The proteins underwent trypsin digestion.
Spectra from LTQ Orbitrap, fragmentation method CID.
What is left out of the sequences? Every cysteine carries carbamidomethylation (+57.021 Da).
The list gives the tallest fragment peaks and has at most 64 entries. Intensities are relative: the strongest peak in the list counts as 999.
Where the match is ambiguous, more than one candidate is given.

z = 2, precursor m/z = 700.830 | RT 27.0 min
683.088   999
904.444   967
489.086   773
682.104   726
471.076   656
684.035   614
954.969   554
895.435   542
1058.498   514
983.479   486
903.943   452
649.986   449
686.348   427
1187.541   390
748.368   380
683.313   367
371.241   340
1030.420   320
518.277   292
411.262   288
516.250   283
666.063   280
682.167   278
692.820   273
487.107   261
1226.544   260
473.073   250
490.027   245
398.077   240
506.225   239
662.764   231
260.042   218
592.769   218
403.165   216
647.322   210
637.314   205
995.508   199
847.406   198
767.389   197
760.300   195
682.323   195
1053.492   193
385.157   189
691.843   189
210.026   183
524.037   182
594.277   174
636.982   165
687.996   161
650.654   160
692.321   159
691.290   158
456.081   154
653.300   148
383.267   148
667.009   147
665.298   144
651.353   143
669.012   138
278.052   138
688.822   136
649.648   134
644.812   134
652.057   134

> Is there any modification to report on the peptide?
Yes, the peptide has oxidation on M8.

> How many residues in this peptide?
11 residues long.

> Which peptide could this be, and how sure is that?
NVEYFTEM[Oxidation]PVR
Certainty: 99%

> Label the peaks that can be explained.
895.44 y7 | 1058.50 y8 | 1187.54 y9 | 748.37 y6 | 371.24 y3 | 1030.42 b8 | 518.28 y4 | 1226.54 b10 | 506.23 b4 | 647.32 y5 | 594.28 y9^2 | 692.32 prec-17^2 | 653.30 b5

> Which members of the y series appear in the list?
y3, y4, y5, y6, y7, y8 and y9.

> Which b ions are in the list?
b4, b5, b8 and b10.

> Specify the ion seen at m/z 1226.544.
m/z 1226.544 is assigned as b10, that is, the first 10 residues (NVEYFTEMPV), charge 1+.